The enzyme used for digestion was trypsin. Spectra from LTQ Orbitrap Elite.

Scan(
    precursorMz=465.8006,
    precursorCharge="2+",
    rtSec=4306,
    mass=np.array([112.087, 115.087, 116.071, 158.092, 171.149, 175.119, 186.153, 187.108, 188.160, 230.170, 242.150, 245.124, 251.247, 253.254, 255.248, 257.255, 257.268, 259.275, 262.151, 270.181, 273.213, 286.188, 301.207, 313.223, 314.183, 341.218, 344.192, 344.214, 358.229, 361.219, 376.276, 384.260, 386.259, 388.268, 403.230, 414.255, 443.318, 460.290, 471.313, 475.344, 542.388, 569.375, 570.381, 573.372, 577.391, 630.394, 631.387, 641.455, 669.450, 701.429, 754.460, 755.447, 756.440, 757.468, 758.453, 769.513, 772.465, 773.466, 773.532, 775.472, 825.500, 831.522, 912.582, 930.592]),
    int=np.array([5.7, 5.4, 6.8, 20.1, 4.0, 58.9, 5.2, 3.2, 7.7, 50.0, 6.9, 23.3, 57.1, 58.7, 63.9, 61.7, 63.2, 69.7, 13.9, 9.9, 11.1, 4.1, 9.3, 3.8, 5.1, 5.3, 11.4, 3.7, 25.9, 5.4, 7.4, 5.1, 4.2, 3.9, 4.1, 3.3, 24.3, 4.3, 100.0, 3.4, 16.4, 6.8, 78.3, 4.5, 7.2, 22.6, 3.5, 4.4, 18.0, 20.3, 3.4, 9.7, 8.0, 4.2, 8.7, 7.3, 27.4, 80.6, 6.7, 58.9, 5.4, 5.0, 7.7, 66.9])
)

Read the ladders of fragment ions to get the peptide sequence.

The neutral mass is 929.587 Da for the 2+ precursor at m/z 465.8006.

y series (read from the C-terminus; start 19.018, water plus a proton):
y1 175.119: +156.101 = R
y2 262.151: +87.032 = S
y3 361.219: +99.068 = V
y4 460.290: +99.071 = V
y5 573.372: +113.082 = L/I
y6 630.394: +57.022 = G
From the last y ion up to MH+: 300.20 = A with the terminal +229.16

b ladder, read from the N-terminal end, beginning with a proton (1.007):
b1 301.207: +300.200 = A with the terminal +229.16
b2 358.229: +57.022 = G
b3 471.313: +113.084 = L/I
b4 570.381: +99.068 = V
b5 669.450: +99.069 = V
MH+ minus water minus the last b ion: 243.13 = a gap that fits R + S (order open)

The matching peptide is (tmt)-AGLVVSR; 929.586 Da is its calculated mass. The ladders do not distinguish L from I.

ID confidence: 0.99
Fragment annotation: 471.31 = b3, 570.38 = b4, 930.59 = precursor, 175.12 = y1, 230.17 = tag ion, 358.23 = b2, 443.32 = a3, 245.12 = y2-NH3, 630.39 = y6, 158.09 = y1-NH3, 669.45 = b5, 542.39 = a4, 262.15 = y2, 344.19 = y3-NH3, 273.21 = a1, 270.18 = int(GLV), 301.21 = b1, 112.09 = R-NH3 immonium, 361.22 = y3, 573.37 = y5, 641.46 = a5, 460.29 = y4